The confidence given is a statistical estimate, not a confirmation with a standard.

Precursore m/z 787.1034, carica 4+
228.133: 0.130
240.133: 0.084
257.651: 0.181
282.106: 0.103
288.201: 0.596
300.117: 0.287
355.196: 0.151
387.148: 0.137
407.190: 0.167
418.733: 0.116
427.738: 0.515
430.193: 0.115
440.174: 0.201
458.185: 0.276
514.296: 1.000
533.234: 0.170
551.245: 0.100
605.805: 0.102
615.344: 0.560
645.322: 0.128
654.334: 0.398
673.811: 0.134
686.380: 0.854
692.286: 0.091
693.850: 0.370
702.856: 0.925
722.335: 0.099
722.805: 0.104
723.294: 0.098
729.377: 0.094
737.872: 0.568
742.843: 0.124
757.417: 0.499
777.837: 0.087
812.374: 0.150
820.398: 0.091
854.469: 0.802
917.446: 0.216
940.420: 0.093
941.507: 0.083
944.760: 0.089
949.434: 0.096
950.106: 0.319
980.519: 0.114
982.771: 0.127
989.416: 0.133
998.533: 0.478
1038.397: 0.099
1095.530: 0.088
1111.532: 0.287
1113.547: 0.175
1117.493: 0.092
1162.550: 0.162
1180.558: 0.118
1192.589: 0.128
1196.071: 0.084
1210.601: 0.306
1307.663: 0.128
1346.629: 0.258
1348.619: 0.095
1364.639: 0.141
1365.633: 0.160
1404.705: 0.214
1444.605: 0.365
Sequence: AQPSDSAPEKGNKS(ph)PS(ph)PPPDGSPAATPEIR
Confidence in the match: 45%
Other contenders: AQPSDS(ph)APEKGNKS(ph)PSPPPDGSPAATPEIR (prob. 15%); AQPS(ph)DSAPEKGNKS(ph)PSPPPDGSPAATPEIR (prob. 10%); AQPSDS(ph)APEKGNKSPS(ph)PPPDGSPAATPEIR (prob. 10%); something unlisted (prob. 20%)
Localization is not certain.
Precursor neutral mass: 3144.384 Da
Fragment annotation (best match): 288.201 = y2, 514.296 = y4, 257.651 = y4++, 615.344 = y5, 686.380 = y6, 757.417 = y7, 854.469 = y8, 427.738 = y8++, 941.507 = y9, 1113.547 = y11, 1210.601 = y12, 605.805 = y12++, 1307.663 = y13, 654.334 = y13++, 1404.705 = y14, 702.856 = y14++, 982.771 = y28+++, 418.733 = y8-H2O++, 980.519 = y10-H2O, 1095.530 = y11-H2O, 1192.589 = y12-H2O, 645.322 = y13-H2O++, 693.850 = y14-H2O++, 777.837 = y15-NH3++, 1196.071 = y23-H3PO4++, 240.133 = int. PAA, 282.106 = int. PSD-H2O, 300.117 = int. PSD, 355.196 = int. PEK, 387.148 = int. PSDS, 407.190 = int. PPPD, 458.185 = int. PSDSA, 551.245 = int. PPPDGS

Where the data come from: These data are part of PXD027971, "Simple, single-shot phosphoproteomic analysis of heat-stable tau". Species in the dataset: Macaca mulatta and Rattus norvegicus. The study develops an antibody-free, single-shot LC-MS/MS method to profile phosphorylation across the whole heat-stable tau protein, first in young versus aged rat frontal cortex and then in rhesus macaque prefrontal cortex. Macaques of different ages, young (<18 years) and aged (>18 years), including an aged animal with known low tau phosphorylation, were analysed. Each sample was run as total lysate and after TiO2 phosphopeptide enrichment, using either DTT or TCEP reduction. enzyme=trypsin. The peptides were measured on Q Exactive.